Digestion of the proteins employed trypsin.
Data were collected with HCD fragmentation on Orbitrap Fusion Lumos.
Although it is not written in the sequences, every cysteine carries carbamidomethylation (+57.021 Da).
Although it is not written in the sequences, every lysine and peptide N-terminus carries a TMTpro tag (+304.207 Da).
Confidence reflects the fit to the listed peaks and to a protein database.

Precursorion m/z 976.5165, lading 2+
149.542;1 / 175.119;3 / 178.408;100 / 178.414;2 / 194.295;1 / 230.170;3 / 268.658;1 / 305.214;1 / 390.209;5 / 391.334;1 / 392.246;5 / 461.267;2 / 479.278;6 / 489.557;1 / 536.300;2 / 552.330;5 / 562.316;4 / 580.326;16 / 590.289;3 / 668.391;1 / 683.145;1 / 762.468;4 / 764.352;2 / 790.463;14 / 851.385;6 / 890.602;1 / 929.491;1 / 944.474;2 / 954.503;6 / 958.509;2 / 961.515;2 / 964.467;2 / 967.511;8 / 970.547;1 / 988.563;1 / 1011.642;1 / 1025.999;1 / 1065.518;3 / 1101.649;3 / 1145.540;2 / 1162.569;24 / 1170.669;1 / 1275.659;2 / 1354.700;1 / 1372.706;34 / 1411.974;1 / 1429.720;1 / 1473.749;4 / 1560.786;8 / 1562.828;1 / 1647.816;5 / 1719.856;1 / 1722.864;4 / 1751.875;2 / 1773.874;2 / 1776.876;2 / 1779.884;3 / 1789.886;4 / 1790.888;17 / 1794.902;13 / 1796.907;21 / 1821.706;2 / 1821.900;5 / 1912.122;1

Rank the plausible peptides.
1. SSTPLPTISSSAENTR - 99%

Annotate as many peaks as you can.
y1 175.119, whole tag 305.214, y3 390.209, b1 392.246, b2-H2O 461.267, b2 479.278, a3 552.330, b3-H2O 562.316, b3 580.326, y5 590.289, a5 762.468, y7 764.352, b5 790.463, y8 851.385, y9 964.467, precursor-H2O++ 967.511, b7-H2O 970.547, b7 988.563, y10 1065.518, b8 1101.649, y11-NH3 1145.540, y11 1162.569, b9-H2O 1170.669, y12 1275.659, y13-H2O 1354.700, y13 1372.706, y14 1473.749, y15 1560.786, b13 1562.828

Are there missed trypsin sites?
Zero missed sites.

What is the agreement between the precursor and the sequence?
The calculated m/z comes out at 976.5164, for an error of +0.1 ppm.

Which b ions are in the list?
b1, b2, b3, b5, b7, b8 and b13.